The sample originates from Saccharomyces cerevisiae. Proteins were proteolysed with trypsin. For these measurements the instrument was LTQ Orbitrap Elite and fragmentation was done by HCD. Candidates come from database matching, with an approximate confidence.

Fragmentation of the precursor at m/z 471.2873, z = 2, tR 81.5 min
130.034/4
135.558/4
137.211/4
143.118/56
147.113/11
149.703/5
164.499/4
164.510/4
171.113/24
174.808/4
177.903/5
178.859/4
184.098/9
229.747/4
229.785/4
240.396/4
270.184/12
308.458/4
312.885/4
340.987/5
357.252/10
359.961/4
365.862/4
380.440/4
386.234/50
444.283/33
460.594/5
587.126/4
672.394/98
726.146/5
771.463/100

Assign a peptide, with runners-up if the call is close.
GLVK[+100.0160]SPIK
Confidence in the match: 0.99

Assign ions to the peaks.
143.118 a2; 147.113 y1; 171.113 b2; 270.184 b3; 357.252 y3; 386.234 y6^2+; 444.283 y4; 672.394 y5; 771.463 y6

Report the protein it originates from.
Alcohol dehydrogenase 2 (ADH2, P00331), residues 312 to 319 (shared; other genes: 1).